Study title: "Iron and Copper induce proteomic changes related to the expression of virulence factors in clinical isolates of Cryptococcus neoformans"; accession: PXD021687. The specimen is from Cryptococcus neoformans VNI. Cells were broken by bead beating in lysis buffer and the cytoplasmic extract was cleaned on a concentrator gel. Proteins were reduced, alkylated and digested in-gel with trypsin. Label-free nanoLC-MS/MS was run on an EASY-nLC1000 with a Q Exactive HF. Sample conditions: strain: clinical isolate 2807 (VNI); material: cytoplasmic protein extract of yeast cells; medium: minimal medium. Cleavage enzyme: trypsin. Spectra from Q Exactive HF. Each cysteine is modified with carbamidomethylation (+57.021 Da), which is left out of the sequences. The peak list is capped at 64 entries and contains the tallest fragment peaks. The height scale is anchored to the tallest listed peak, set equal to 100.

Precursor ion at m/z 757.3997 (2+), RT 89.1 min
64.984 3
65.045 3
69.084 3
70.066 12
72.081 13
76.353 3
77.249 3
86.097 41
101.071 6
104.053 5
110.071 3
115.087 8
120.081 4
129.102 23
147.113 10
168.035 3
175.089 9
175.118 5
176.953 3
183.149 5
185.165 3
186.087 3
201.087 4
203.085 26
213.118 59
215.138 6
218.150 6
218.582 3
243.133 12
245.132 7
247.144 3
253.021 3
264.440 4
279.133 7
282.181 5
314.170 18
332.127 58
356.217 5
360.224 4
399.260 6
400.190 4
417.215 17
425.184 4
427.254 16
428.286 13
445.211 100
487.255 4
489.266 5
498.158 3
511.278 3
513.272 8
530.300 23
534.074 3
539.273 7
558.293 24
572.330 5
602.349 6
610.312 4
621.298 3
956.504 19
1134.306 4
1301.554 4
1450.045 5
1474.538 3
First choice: MAELIPQEIENVK - 0.99
Formula: C66H112N16O22S
Intensity explained: 66%
Bonds covered: 8 of 12
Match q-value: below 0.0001
Protein match: Citrate synthase (CNAG_00061, J9VHV5)
Residues: 37-49
Interpreted peaks: 70.066 (Imm-P) | 72.081 (Imm-V) | 86.097 (Imm-L/I) | 101.071 (Imm-Q) | 104.053 (Imm-M) | 129.102 (y1-H2O) | 147.113 (y1) | 175.089 (a2) | 201.087 (AE internal) | 203.085 (b2) | 215.138 (EL-CO internal) | 243.133 (EL internal) | 314.170 (AEL internal) | 332.127 (b3) | 356.217 (ELI internal) | 360.224 (y3) | 417.215 (a4) | 427.254 (AELI internal) | 445.211 (b4) | 489.266 (y4) | 530.300 (a5) | 558.293 (b5) | 602.349 (y5) | 956.504 (y8)